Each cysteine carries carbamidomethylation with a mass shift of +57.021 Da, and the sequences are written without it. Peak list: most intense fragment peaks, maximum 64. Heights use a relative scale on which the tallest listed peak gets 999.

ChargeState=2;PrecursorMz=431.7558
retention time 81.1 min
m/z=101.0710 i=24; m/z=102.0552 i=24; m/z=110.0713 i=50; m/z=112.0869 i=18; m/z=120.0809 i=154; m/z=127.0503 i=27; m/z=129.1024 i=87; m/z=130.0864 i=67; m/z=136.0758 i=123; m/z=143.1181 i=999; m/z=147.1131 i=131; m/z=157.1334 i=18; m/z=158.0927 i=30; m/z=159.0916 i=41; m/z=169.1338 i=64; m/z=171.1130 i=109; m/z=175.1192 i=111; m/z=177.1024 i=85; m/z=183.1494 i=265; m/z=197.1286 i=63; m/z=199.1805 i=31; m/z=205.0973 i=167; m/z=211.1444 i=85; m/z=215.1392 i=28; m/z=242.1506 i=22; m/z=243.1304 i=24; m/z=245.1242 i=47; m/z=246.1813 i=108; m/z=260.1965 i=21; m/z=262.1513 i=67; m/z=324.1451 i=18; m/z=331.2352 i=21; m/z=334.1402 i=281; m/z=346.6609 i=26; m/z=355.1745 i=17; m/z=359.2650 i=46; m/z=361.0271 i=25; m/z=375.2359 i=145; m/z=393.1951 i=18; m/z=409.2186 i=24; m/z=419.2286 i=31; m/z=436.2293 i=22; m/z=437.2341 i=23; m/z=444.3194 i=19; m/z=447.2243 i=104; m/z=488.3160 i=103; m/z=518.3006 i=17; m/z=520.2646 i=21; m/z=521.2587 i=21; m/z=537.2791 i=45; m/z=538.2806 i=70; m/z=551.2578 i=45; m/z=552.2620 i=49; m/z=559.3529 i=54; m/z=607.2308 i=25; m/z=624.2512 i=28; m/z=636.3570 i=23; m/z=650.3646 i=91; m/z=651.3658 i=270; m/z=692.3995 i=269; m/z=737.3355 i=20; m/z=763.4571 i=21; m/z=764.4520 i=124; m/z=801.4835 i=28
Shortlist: {"GIGFEIVK": "almost certain"}
Mods: none
Molecular formula: C41H67N9O11
Monoisotopic mass: 861.4960 Da
Precursor error: +1.2 ppm
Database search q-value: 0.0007
Source protein: Carbonyl reductase [NADPH] 1-like (A0A8R1WQH0)
Location: 14-21
Species: Bombyx mori
Observed mass: 861.497 Da
Fragment ions: 102.0552 immonium E | 120.0809 immonium F | 129.1024 y(1)-H2O | 130.0864 y(1)-NH3 | 143.1181 a(2) | 147.1131 y(1) | 171.1130 b(2) | 246.1813 y(2) | 334.1402 internal-GFE | 359.2650 y(3) | 447.2243 internal-IGFE | 692.3995 y(6)
Another precursor seems to contribute: GNWHELAILSR (3+, m/z 432.57): 175.1192 y(1) | 262.1513 y(2) | 375.2359 y(3) | 488.3160 y(4) | 559.3529 y(5) | 624.2512 b(5) | 737.3355 b(6) | 801.4835 y(7)

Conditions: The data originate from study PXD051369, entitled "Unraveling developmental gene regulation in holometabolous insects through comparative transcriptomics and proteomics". Sample origin: Bombyx mori. Recorded for this sample: material: whole animal; time: egg, freshly laid (white); stage: egg. Proteins were cut into peptides with trypsin. Fragment spectra were generated by HCD and measured on Orbitrap Exploris 480.